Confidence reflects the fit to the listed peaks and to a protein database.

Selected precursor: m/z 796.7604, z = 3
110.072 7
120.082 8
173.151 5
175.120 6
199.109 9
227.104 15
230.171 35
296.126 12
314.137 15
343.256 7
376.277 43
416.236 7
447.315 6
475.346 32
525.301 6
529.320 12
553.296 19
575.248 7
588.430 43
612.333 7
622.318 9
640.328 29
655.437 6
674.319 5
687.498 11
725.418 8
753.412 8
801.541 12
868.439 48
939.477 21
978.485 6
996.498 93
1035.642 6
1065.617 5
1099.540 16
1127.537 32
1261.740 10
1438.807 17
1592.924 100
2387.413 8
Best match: [TMT6plex]-GEHSIDAGMPESFNVLVK[TMT6plex], near certain
Chemical formula: C100[13C]8H172N24[15N]2O32S; Precursor mass error: +1.4 ppm; Matched intensity: 77%; Backbone bonds with an ion: 14 of 17; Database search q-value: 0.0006; Source protein: DNA-directed RNA polymerase subunit beta (rpoB, Q0K606); Species: Cupriavidus necator; Neutral mass: 2387.259 Da
Ion assignments: 110.072 (imm(H)), 120.082 (imm(F)), 199.109 (PE-CO internal), 227.104 (PE internal), 230.171 (cleaved tag), 296.126 (PES-H2O internal), 314.137 (PES internal), 376.277 (y(1)), 416.236 (b(2)), 475.346 (y(2)), 525.301 (a(3)), 553.296 (b(3)), 575.248 (PESFN internal), 588.430 (y(3)), 612.333 (a(4)), 622.318 (b(4)-H2O), 640.328 (b(4)), 674.319 (PESFNV internal), 687.498 (y(4)), 725.418 (a(5)), 753.412 (b(5)), 801.541 (y(5)), 868.439 (b(6)), 939.477 (b(7)), 978.485 (b(8)-H2O), 996.498 (b(8)), 1035.642 (y(7)), 1099.540 (a(9)), 1127.537 (b(9)), 1261.740 (y(9))

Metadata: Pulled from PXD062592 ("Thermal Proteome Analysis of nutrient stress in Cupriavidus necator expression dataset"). The sample comes from Cupriavidus necator H16. Conditions of this sample: strain: H16; material: cells. The peptides come from proteins digested with trypsin. Mass spectrometer: Q Exactive. These are deconvoluted peaks, so an ion of higher charge, the precursor included, can appear at its 1+ m/z.